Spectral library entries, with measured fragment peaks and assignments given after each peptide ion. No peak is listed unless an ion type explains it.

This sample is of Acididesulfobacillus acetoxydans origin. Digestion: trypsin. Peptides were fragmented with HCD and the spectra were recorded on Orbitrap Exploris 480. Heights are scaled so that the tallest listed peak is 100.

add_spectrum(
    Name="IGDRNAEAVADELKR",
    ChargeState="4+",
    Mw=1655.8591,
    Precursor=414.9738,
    mz_array=[102.056, 143.119, 158.093, 171.114, 175.120, 264.171, 303.216, 316.114, 330.689, 366.209, 407.231, 451.265, 515.271, 545.344, 627.324, 660.370, 731.405, 830.475],
    intensity_array=[10, 17, 6, 7, 34, 7, 6, 6, 10, 24, 7, 10, 38, 16, 8, 42, 100, 15],
    ion=["E immonium", "a2", "y1-NH3", "b2", "y1", "y4-H2O++", "y2", "int ADE", "y5++", "y6++", "y7-NH3++", "y8++", "y14+++", "y4", "b6", "y5", "y6", "y7"]
)
ID confidence: almost certain

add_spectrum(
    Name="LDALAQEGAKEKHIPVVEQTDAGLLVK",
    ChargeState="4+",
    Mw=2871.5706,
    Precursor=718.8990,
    mz_array=[101.071, 102.056, 129.103, 147.114, 201.125, 229.119, 300.156, 359.266, 463.774, 600.416, 684.893, 687.375, 696.372, 715.449, 752.910, 753.408, 799.445, 816.494, 850.979, 882.168, 920.506, 944.548, 965.025, 1073.586, 1368.788],
    intensity_array=[17, 15, 100, 16, 18, 46, 39, 11, 11, 18, 17, 10, 10, 30, 10, 10, 13, 36, 21, 10, 34, 16, 11, 13, 17],
    ion=["Q immonium", "E immonium", "y1-H2O", "y1", "a2", "b2", "b3", "y3", "y9-H2O++", "y6", "y13++", "b13-H2O++", "b13++", "y7", "b14++", "b14++ iso1", "y8-NH3", "y8", "b16++", "y25+++", "y26+++", "y9", "b18++", "y10", "y13"]
)
ID confidence: highly likely

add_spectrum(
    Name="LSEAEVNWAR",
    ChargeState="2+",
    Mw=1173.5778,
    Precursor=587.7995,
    mz_array=[102.055, 173.129, 175.119, 183.113, 189.088, 199.072, 201.087, 201.124, 217.083, 246.157, 288.120, 312.157, 330.169, 383.194, 401.205, 417.165, 432.239, 546.281, 578.797, 645.350, 774.393, 845.431, 956.464, 974.475, 1061.506],
    intensity_array=[33, 33, 55, 19, 12, 10, 11, 42, 11, 9, 11, 21, 8, 7, 10, 7, 19, 50, 23, 68, 72, 100, 9, 68, 77],
    ion=["E immonium", "a2", "y1", "b2-H2O", "int SE-CO", "int SE-H2O", "int EA", "b2", "int SE", "y2", "int SEA", "b3-H2O", "b3", "b4-H2O", "b4", "int SEAE", "y3", "y4", "precursor-H2O++", "y5", "y6", "y7", "y8-H2O", "y8", "y9"]
)
ID confidence: almost certain